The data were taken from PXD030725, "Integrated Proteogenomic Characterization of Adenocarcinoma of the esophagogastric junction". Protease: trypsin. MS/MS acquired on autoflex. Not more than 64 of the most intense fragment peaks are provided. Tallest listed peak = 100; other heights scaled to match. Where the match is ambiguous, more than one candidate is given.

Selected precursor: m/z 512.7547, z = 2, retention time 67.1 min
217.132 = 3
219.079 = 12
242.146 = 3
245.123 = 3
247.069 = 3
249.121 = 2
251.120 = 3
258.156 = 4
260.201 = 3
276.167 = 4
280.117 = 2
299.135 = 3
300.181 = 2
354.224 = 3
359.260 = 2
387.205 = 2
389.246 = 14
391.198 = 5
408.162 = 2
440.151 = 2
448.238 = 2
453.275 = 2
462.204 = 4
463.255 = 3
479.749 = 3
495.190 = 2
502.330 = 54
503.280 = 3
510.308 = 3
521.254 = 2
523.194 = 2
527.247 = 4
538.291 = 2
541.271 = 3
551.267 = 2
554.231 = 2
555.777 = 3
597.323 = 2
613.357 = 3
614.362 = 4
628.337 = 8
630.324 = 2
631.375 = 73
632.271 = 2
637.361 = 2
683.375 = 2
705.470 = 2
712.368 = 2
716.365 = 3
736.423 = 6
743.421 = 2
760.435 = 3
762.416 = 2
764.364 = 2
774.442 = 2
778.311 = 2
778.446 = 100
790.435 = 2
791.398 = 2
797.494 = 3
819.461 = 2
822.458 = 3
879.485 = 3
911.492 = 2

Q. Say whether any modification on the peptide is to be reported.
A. No, nothing to report.

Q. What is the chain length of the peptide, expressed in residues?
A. 8 amino acid residues.

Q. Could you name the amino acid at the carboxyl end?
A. Arginine, symbol R.

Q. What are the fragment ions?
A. y2 +TR at 276.167 | y3 +L at 389.246 | y4 +I at 502.330 | y5 +E at 631.375 | y6 +F at 778.446 | b4 at 523.194 | y2-H2O at 258.156 | y5-H2O at 613.357 | y5-NH3 at 614.362 | y6-H2O at 760.435 | a2 at 219.079 | a4 at 495.190

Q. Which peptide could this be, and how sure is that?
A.
#1 DMFEILTR: 99%

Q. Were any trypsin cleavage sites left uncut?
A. No site was missed.